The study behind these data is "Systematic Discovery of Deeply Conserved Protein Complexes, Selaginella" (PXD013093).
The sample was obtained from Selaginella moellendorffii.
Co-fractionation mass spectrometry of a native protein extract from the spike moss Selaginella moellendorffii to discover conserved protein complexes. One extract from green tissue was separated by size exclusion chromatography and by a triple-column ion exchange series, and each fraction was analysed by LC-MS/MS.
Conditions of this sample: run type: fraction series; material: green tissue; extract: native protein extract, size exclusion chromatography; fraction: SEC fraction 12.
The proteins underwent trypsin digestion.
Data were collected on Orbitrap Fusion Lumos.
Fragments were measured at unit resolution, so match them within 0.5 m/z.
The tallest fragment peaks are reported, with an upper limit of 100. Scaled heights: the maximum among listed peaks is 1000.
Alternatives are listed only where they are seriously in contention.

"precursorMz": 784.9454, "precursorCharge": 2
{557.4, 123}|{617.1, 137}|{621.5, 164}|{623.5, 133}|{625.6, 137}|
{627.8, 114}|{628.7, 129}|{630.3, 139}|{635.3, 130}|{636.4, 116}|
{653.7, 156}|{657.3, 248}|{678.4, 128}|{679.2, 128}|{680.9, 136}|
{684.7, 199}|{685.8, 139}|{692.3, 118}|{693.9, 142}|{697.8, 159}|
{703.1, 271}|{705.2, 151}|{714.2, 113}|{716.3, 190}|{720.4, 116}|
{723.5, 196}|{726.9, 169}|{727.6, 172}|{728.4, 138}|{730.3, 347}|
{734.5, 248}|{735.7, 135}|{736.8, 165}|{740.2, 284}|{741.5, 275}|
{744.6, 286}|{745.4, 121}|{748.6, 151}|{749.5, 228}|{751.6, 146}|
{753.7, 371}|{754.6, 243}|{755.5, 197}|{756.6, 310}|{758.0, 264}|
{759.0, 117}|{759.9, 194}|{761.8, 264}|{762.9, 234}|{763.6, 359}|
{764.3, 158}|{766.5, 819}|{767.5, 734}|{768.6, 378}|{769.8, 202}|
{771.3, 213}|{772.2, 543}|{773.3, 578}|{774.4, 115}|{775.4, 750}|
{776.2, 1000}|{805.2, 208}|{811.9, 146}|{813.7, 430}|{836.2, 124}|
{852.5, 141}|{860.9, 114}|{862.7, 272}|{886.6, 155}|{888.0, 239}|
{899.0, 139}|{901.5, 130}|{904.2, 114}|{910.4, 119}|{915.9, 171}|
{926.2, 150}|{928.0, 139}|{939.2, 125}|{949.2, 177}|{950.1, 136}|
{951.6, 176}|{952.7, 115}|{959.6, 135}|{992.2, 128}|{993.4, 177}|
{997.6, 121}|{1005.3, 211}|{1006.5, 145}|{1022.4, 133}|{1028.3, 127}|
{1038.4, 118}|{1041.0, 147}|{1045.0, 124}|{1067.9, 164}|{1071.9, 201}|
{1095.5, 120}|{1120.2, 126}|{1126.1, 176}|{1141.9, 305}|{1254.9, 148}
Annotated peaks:
- 813.7: y8
- 1141.9: y11
- 1254.9: y12
- 756.6: y7 or b6
- 776.2: p-H2O++
Assignment: KWITQVGVENIGPK
Confidence: high
Modifications: none
Theoretical neutral mass: 1567.8722 Da
Precursor error: +2.6 ppm
Explained intensity: 10%
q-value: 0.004
Measured neutral mass: 1567.876 Da